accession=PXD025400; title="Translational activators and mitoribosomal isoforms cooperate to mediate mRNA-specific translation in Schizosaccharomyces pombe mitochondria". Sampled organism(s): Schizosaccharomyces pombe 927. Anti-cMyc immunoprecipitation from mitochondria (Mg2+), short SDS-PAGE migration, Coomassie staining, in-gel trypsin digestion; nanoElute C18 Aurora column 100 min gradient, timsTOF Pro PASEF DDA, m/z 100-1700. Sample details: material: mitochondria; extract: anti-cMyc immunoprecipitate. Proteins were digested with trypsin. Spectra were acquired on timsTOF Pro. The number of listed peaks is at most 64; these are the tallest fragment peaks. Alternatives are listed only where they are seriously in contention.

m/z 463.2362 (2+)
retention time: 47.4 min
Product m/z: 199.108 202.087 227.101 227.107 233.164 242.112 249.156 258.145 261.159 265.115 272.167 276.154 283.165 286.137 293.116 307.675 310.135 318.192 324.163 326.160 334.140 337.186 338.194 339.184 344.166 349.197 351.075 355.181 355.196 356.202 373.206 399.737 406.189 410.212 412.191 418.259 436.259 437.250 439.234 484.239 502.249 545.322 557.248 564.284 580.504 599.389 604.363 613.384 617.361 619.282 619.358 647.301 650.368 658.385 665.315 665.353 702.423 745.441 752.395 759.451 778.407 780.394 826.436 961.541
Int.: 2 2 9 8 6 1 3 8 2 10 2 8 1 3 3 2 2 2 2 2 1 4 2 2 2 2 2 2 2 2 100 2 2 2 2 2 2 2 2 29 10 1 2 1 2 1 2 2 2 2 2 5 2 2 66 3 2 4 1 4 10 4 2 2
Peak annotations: 276.154 [y2 +EK] | 373.206 [y3 +P] | 502.249 [y4 +E] | 665.315 [y5 +Y] | 261.159 [b2 +FI] | 258.145 [y2-H2O] | 355.196 [y3-H2O] | 484.239 [y4-H2O] | 647.301 [y5-H2O] | 233.164 [a2] | 199.108 [EP-CO internal] | 227.101 [EP internal]
Call: FIYEPEK
Confidence: 99%
Theoretical neutral mass: 924.4593 Da
Error: -1.6 ppm
Share of listed intensity explained: 66%
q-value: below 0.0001
Protein's organism: Schizosaccharomyces pombe
Neutral mass: 924.458 Da
Stretches of unproven order: F1-I2, E6-K7